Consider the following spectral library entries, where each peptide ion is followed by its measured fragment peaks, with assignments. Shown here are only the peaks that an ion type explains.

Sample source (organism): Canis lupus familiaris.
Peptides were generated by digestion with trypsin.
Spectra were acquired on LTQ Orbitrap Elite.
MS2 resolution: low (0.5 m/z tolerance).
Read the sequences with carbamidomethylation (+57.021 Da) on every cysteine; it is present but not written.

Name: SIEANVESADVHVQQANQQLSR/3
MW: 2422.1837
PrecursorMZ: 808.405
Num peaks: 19
498.3 6 b5-NH3
596.3 4 b6-H2O
597.4 11 b6-NH3
614.2 9 b6
704.6 19 y12²⁺
725.4 3 b7-H2O
741.8 12 y20³⁺
743.4 6 b7
762.2 10 y13²⁺
797.6 8 y14²⁺
839.9 3 b16²⁺
841.0 32 y15²⁺
896.8 20 b17²⁺ or y16-H2O²⁺
905.6 100 y16²⁺
927.4 3 y8-NH3
955.0 26 y17²⁺
1012.0 20 y18²⁺
1047.7 42 y19²⁺
1112.4 53 y20²⁺
Match confidence: 0.99

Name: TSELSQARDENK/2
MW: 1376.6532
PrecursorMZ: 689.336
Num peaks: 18
261.1 24 y2
372.2 19 y3-H2O
474.4 20 y8²⁺
531.0 52 y9²⁺
643.3 24 y5-H2O
661.4 54 y5
680.3 33 prec-H2O²⁺
732.4 41 y6
860.4 32 y7
873.4 23 b8
947.4 63 y8
988.5 100 b9
1060.6 24 y9
1117.5 42 b10
1118.5 27 b10+i
1189.6 20 y10
1231.5 29 b11
1232.6 25 b11+i
Match confidence: 0.99

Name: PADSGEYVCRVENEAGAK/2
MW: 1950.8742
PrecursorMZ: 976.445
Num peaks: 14
346.1 30 y4
589.3 29 y6
803.9 32 b14²⁺
817.4 22 y8
835.0 100 y15²⁺
892.6 22 y16²⁺
979.4 28 b9
1133.5 20 y10
1234.6 31 b11
1363.6 70 b12
1395.7 58 y12
1524.8 22 y13
1581.7 20 y14
1677.7 39 b15
Match confidence: 0.99

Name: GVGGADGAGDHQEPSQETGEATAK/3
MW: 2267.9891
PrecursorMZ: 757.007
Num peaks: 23
342.2 4 b5
457.3 4 b6
559.8 47 y11²⁺
567.3 11 b8-H2O or b13-H2O²⁺
576.1 10 b13²⁺ or y6
677.3 12 y7
678.3 5 y7+i
705.3 23 y22³⁺
797.0 6 b17²⁺
806.3 15 y8
807.4 5 y8+i
843.0 32 y16²⁺
878.6 10 y17²⁺
907.1 45 y18²⁺
964.7 48 y19²⁺
1000.2 12 y20²⁺
1021.5 6 y10
1028.5 12 y21²⁺
1057.2 100 y22²⁺
1118.5 20 y11
1119.6 10 y11+i
1151.5 15 b13
1152.5 9 b13+i
Match confidence: 0.99

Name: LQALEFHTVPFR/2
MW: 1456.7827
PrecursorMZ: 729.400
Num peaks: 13
242.1 16 b2
419.2 53 y3
452.5 18 y7²⁺
555.4 15 b5
619.4 23 y5
720.1 100 prec-H2O²⁺
756.4 16 y6
839.4 32 b7
903.4 12 y7
1032.5 38 y8
1039.6 26 b9
1040.4 12 b9+i
1145.6 23 y9
Match confidence: 0.99